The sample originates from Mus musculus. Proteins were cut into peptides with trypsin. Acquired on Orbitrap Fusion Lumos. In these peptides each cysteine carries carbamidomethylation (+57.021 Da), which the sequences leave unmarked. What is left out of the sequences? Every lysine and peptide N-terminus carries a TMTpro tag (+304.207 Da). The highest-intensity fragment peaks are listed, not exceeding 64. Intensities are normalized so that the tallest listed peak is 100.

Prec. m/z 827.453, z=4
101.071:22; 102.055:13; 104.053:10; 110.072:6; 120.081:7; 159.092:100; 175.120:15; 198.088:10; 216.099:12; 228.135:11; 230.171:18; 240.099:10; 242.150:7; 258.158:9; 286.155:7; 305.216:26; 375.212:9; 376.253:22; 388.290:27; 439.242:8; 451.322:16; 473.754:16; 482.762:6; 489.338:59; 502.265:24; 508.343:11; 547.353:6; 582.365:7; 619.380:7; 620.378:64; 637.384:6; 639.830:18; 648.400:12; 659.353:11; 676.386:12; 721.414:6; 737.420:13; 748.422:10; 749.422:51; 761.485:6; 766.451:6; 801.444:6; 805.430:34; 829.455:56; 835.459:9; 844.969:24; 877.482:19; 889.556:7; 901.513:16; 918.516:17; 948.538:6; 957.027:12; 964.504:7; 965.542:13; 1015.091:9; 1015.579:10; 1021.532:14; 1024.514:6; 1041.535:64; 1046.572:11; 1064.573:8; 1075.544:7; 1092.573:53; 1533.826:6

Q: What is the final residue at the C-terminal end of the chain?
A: Residue: arginine (R).

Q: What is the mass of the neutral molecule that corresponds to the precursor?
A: Multiplying (m/z − 1.00728) by 4 gives a neutral mass of 3305.783 Da.

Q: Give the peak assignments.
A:
175.120  y1+
659.353  y5+
829.455  y7+
1041.535  y9+
737.420  y10++
844.969  y12++
901.513  y13++
965.542  y14++
376.253  b1+
489.338  b2+
620.378  b3+
749.422  b4+
877.482  b5+
964.504  b6+
1021.532  b7+
1092.573  b8+
286.155  y2-H2O+
1024.514  y9-NH3+
957.027  y14-NH3++
1075.544  b8-NH3+
1064.573  a8+
198.088  int QS-H2O
216.099  int QS
228.135  int VQ
242.150  int QL
648.400  int SQK
761.485  int LSQK
101.071  Q immonium
102.055  E immonium
104.053  M immonium
159.092  W immonium
305.216  whole tag

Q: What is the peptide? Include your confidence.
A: AIMEQSGAWVQLSQKPDGINLQER (99%)

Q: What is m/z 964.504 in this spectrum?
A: The ion at m/z 964.504 is b6+, corresponding to the first 6 residues (AIMEQS), charge 1+.